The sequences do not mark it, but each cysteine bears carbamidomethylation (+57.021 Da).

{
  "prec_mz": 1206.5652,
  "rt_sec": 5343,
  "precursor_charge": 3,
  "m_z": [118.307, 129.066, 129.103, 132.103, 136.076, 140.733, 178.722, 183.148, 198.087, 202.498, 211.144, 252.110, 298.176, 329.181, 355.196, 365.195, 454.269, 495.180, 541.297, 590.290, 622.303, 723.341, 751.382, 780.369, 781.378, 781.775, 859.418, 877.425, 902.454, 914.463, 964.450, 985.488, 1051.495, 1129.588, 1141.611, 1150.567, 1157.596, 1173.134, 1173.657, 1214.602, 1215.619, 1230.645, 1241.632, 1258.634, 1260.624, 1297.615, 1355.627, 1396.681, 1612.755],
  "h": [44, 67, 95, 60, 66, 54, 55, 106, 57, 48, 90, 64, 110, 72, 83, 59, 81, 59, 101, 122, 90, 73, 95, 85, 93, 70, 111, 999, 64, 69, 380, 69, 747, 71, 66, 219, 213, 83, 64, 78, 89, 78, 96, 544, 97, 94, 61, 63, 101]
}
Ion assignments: 622.30: y(6) | 723.34: y(7) +T | 780.37: y(8) +G | 877.43: y(9) +P | 964.45: y(10) +S | 1051.50: y(11) +S | 1150.57: y(12) +V | 1297.62: y(13) +F | 590.29: b(6) | 914.46: b(9) +PLN | 985.49: b(10) +A | 1157.60: b(12) +TA | 1258.63: b(13) +T | 129.10: y(1)-H2O | 859.42: y(9)-H2O | 1241.63: b(13)-NH3 | 1612.76: b(33)-NH3++ | 1129.59: a(12) | 1230.65: a(13) | 183.15: int. PL-CO | 211.14: int. PL | 298.18: int. PLS | 355.20: int. PLSG | 541.30: int. PLSGVS | 136.08: immonium Y
Best candidate: GTSTSRPLNATATPLSGVSYEDDFVSSPGTGTSTEK 0.90
Modifications: none | Formula: C152H241N41O61 | Precursor mass error: -7.7 ppm | Source protein: Centrosome-associated protein 350 (CEP350, Q5VT06) | Location: 1087-1122 | Organism: Homo sapiens | Neutral mass: 3616.674 Da

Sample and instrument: Material from Homo sapiens was analysed. Experimental condition: material: purified centrosomes; extract: centrosome fraction; method: nanoLC-MS/MS, Q Exactive. Cleavage enzyme: trypsin. MS2 fragmentation method: HCD.